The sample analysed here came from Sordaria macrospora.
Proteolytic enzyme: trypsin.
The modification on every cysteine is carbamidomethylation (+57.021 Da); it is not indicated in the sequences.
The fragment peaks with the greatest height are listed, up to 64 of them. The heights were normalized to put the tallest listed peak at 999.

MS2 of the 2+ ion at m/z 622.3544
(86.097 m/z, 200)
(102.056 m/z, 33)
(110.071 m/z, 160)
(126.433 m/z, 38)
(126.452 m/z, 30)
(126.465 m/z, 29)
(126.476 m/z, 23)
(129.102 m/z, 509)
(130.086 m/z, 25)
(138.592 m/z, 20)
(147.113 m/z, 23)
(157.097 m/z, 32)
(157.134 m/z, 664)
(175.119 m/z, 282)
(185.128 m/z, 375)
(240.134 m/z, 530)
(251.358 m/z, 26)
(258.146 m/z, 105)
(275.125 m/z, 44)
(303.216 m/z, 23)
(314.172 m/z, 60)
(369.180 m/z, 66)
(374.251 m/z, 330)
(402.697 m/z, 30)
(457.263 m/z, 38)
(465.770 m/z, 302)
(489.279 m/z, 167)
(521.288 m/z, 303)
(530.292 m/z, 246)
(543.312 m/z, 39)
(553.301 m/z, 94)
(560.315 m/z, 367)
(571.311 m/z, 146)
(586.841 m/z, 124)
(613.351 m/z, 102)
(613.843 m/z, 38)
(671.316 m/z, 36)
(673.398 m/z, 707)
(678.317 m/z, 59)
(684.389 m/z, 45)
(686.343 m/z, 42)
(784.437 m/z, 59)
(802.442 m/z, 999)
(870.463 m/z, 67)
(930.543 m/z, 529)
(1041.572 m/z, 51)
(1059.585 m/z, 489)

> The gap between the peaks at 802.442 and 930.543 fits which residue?
The gap equals 128.101 and corresponds to lysine (K), which has a residue mass of 128.095.

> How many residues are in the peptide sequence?
A total of 11 residues.

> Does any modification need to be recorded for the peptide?
No reportable modification.

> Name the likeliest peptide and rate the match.
AIEKELADAKR (0.99)

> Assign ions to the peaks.
86.10 is Imm-L/I, 102.06 is Imm-E, 157.13 is a2, 175.12 is y1, 185.13 is b2, 240.13 is internal EK-H2O, 258.15 is internal EK, 303.22 is y2, 314.17 is b3, 374.25 is y3, 457.26 is y8-NH3++, 465.77 is y8++, 489.28 is y4, 521.29 is y9-H2O++, 530.29 is y9++, 543.31 is a5, 553.30 is b5-H2O, 560.32 is y5, 571.31 is b5, 586.84 is y10++, 613.35 is parent-H2O++, 613.84 is parent-NH3++, 673.40 is y6, 684.39 is b6, 784.44 is y7-H2O, 802.44 is y7, 870.46 is b8, 930.54 is y8, 1041.57 is y9-H2O, 1059.59 is y9

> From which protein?
BCAS2 protein (SMACR_03234, A0A8S8ZWN6), residues 159 to 169.

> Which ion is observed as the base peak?
The ion observed at m/z 802.442 is y7. It represents the last 7 residues (ELADAKR), charge 1+.

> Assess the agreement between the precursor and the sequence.
Theoretical m/z 622.3539; mass error +0.8 ppm.